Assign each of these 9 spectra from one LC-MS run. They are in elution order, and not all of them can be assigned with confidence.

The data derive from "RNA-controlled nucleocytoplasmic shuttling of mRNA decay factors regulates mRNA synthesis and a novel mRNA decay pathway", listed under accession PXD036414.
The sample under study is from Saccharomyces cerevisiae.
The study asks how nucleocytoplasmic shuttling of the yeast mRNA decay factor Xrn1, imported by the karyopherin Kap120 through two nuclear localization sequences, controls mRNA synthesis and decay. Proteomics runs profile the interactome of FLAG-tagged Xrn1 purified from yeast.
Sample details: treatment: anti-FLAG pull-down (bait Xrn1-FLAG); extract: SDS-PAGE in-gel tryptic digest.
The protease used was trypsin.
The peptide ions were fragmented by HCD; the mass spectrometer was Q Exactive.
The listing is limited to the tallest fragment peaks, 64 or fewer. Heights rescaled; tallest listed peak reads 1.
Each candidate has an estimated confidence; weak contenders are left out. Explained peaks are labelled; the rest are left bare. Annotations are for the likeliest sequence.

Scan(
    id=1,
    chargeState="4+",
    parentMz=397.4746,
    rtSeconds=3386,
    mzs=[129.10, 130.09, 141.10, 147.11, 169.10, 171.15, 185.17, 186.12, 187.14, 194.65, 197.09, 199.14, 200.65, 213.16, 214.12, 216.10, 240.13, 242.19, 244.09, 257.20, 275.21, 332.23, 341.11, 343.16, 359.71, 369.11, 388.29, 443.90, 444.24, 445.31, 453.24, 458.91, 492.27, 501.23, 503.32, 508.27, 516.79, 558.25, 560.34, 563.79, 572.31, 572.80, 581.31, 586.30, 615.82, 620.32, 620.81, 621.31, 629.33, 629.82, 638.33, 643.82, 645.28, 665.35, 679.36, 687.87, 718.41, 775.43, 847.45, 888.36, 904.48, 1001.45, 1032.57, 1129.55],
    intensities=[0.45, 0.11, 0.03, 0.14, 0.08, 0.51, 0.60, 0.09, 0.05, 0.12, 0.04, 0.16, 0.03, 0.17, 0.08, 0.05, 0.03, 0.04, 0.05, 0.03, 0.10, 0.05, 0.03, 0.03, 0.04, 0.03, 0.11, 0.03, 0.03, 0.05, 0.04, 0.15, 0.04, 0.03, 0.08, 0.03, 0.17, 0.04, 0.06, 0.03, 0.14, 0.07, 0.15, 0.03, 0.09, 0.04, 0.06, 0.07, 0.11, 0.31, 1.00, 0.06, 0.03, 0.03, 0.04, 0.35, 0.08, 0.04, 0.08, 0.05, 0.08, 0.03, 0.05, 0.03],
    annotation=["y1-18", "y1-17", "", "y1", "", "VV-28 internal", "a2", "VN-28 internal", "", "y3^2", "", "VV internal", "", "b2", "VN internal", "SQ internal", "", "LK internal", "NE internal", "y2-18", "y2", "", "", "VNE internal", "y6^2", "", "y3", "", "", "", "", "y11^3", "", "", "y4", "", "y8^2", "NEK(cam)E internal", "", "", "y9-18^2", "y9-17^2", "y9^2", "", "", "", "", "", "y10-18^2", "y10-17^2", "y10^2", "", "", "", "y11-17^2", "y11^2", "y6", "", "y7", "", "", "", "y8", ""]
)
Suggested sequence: IVVNEK(cam)ESQDLKK, 50% / IVVNEKE(cam)SQDLKK, 25%
The site of the modification is ambiguous.

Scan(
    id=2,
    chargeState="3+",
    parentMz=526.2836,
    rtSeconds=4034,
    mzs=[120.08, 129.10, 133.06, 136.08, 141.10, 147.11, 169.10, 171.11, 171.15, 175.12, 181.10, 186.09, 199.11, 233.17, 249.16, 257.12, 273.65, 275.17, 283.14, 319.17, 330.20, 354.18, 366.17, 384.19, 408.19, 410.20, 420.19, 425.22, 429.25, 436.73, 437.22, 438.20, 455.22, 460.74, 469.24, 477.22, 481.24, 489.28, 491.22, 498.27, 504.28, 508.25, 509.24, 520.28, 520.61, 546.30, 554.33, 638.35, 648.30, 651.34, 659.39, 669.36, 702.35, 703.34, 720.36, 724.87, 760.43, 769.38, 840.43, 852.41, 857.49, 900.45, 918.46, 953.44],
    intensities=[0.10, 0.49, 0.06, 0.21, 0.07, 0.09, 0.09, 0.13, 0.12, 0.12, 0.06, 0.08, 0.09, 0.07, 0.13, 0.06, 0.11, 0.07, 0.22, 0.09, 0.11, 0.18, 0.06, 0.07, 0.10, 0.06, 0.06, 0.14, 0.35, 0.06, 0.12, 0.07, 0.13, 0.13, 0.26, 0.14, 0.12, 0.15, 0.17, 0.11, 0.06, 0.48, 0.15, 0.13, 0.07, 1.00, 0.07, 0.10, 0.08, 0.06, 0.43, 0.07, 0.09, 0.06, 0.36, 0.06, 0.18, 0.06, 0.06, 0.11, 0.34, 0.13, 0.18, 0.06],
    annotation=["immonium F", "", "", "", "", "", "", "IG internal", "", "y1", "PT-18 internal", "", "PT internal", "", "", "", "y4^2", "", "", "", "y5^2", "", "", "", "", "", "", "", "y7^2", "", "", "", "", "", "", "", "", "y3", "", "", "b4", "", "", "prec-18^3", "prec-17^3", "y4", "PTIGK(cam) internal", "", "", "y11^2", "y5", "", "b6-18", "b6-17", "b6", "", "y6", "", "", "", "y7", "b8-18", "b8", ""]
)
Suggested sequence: KFLDSEPTIGK(cam)ER, 55% / KFLDSEPTIGKE(cam)R, 20%
The site of the modification is ambiguous.

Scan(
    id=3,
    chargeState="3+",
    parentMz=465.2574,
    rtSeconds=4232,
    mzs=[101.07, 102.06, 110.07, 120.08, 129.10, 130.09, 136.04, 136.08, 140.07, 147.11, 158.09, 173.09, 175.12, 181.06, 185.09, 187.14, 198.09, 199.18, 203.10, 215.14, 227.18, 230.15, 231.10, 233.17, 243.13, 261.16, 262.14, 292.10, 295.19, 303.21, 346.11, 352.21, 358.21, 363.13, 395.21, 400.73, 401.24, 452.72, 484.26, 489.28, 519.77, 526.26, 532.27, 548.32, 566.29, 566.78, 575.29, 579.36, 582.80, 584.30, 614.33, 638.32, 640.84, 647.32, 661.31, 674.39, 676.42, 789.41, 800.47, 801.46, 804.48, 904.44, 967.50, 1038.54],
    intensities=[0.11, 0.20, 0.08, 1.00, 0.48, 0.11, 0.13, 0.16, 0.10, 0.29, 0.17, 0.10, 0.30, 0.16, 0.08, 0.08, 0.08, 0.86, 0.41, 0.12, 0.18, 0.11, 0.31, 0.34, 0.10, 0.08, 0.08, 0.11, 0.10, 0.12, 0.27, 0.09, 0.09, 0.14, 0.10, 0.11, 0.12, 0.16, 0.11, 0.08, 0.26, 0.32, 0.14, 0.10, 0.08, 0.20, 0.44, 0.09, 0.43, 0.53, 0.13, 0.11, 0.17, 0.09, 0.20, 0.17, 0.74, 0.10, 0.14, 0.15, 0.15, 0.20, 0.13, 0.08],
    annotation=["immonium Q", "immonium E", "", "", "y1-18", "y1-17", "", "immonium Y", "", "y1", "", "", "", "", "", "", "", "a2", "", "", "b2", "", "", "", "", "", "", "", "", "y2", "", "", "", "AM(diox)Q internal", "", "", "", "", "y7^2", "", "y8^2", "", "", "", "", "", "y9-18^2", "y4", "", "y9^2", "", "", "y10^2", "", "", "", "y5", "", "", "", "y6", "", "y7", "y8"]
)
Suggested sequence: LIEAM(diox)QPYLRK, 90%
Mods: dioxidation on M5 | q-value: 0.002 | Protein's organism: Saccharomyces cerevisiae

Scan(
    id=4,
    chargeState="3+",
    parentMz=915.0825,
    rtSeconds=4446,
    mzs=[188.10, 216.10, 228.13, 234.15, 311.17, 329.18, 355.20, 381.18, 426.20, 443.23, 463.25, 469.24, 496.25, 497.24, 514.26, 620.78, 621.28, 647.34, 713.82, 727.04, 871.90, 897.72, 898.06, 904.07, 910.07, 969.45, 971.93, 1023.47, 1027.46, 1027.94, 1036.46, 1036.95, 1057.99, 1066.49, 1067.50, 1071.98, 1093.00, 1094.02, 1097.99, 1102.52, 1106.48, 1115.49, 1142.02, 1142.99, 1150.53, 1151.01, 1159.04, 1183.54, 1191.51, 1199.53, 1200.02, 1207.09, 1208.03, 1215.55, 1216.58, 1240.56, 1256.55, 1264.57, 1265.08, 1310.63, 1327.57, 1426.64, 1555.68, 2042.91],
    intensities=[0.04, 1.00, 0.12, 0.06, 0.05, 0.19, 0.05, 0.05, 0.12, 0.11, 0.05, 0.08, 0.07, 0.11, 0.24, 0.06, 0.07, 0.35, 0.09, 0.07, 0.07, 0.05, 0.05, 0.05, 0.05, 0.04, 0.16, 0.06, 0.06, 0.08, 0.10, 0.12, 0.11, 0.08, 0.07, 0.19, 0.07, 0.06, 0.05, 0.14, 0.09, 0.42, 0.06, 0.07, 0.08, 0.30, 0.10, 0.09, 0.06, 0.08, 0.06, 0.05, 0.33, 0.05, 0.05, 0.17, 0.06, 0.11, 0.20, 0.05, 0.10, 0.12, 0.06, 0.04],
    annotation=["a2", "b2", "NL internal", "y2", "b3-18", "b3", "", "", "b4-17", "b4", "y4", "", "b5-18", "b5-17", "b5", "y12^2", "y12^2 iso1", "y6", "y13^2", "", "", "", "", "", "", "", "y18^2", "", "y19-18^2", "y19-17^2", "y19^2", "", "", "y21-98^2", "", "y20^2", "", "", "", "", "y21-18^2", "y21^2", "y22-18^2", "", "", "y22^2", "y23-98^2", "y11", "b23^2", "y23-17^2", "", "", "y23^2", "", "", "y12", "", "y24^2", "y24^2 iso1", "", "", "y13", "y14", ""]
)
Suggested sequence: TNLNASAESNSVEWGPGKSS(ph)PSTQSK, 70% / TNLNASAESNSVEWGPGKS(ph)SPSTQSK, 25%
The site of the modification is ambiguous.
Protein's organism: Saccharomyces cerevisiae

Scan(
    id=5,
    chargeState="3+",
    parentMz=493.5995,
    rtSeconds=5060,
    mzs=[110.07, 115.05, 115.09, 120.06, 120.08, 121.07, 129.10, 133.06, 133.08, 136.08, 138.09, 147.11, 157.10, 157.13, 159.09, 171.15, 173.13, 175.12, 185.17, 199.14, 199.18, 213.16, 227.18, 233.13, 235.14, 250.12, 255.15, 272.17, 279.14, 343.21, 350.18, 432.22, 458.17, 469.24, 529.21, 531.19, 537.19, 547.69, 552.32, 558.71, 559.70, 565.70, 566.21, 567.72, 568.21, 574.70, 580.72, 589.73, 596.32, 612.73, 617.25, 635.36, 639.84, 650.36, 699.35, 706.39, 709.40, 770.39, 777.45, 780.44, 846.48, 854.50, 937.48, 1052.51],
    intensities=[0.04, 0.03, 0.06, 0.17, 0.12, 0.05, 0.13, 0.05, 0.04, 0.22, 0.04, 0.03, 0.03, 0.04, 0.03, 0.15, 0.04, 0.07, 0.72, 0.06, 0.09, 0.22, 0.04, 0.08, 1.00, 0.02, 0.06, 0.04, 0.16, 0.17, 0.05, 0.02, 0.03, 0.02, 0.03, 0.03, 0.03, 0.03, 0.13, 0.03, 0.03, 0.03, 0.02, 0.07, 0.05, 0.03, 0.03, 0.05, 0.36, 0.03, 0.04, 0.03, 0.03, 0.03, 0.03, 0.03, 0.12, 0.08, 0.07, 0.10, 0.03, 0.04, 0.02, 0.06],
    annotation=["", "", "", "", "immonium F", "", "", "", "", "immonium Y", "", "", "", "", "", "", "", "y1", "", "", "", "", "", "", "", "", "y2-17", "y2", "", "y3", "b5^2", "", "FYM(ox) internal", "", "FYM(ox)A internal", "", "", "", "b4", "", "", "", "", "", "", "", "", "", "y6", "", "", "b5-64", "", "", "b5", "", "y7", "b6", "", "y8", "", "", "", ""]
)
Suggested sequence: KIFYM(ox)AID(-h2o)GVAPR, 85%
Mods: oxidation on M5 and dehydration on D8 | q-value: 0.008 | Protein's organism: Saccharomyces cerevisiae

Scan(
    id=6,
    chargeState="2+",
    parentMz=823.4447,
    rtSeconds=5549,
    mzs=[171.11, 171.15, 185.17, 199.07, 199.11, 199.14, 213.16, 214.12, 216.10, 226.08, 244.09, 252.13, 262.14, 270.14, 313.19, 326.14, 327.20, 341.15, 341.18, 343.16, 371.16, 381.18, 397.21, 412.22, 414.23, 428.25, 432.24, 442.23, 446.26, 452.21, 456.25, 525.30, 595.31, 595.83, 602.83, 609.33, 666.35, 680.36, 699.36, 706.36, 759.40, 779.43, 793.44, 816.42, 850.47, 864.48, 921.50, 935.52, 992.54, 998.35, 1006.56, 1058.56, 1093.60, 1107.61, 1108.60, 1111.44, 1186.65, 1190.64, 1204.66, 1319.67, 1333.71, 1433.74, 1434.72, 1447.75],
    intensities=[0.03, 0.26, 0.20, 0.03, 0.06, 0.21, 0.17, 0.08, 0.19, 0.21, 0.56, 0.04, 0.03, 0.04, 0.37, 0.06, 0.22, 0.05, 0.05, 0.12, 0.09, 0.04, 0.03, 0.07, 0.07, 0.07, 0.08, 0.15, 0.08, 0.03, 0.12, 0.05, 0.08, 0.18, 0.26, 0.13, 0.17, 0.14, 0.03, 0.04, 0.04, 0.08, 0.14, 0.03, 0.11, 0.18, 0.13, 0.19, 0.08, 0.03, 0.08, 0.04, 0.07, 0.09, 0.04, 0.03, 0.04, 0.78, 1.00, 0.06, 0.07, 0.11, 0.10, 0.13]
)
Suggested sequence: no confident match

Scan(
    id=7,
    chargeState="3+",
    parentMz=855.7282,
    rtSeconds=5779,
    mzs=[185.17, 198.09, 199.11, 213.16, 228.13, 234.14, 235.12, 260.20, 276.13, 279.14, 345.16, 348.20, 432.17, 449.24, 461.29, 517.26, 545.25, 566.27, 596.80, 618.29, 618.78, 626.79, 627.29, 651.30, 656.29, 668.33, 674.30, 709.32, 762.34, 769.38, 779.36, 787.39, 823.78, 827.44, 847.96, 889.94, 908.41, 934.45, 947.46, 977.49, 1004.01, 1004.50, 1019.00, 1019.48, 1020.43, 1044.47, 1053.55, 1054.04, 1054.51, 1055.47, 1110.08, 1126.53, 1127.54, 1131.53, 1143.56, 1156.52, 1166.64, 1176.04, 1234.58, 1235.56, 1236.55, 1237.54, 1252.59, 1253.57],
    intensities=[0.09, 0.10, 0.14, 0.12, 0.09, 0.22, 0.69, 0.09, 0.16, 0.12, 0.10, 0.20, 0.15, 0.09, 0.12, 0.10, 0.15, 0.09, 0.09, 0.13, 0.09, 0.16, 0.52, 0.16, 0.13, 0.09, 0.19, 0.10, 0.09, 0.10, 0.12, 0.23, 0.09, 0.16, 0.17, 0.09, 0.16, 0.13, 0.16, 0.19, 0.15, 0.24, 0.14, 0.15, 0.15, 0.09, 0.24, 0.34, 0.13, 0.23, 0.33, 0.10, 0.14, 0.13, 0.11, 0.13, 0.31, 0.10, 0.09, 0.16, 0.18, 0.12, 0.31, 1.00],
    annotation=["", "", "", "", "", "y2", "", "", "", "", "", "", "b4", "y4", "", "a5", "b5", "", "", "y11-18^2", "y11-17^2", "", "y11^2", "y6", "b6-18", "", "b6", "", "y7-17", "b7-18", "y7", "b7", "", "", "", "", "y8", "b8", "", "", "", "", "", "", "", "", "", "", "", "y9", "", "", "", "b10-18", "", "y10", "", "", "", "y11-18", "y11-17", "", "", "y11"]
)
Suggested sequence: TSQDIELFQSYPTFEQSN(deam)TNSK, 95%
Mods: deamidation on N18 | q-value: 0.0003 | Protein's organism: Saccharomyces cerevisiae

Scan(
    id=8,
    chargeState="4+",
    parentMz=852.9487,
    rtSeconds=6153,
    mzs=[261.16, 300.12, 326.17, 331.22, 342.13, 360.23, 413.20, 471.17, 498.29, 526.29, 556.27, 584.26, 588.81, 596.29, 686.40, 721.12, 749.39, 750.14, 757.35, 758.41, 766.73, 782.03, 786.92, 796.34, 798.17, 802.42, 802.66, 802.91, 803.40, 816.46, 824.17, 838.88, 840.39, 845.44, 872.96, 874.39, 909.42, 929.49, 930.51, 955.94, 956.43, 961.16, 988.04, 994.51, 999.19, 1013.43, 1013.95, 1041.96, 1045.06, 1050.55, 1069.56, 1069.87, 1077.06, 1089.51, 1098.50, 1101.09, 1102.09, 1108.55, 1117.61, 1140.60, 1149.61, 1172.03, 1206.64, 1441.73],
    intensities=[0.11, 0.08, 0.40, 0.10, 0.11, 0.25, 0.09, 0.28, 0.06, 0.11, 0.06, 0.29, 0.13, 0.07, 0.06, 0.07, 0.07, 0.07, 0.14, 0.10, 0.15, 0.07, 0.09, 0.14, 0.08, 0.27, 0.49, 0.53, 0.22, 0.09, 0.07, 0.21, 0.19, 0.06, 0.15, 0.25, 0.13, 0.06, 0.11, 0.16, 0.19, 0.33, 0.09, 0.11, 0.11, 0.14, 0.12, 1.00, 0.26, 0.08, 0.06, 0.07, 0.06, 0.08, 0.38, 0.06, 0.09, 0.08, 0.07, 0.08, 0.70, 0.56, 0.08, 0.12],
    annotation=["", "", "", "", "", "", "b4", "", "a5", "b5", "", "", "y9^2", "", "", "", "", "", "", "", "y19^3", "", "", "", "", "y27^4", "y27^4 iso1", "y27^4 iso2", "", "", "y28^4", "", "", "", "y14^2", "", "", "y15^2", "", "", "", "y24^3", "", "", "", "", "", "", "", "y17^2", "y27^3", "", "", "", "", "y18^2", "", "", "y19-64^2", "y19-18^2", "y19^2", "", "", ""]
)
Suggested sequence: LSPDLPDEEIPTLELPKDLDM(ox)KDHLEFLK picked at isotope +2, 90%
Mods: oxidation on M21 | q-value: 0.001 | Protein's organism: Saccharomyces cerevisiae

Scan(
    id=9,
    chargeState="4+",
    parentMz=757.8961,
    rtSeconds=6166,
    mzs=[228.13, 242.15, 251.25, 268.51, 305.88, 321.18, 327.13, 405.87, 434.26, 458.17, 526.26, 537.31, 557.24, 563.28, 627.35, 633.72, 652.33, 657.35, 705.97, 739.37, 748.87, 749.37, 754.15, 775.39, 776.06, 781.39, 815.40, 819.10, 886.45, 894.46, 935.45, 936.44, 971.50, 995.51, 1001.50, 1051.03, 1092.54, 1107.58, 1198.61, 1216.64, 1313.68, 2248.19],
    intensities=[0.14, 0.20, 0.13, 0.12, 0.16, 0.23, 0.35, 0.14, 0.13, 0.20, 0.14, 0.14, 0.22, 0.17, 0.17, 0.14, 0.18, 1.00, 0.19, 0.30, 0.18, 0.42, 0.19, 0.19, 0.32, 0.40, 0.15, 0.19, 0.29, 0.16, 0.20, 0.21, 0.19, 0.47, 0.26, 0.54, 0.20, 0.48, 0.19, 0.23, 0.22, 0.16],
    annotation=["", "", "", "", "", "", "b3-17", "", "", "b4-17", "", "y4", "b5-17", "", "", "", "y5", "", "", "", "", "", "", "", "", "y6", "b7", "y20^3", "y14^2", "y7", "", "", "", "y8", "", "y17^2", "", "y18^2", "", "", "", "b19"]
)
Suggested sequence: QQSMVLQITDIYK(cam)TNNVTLEDFSKR, 35%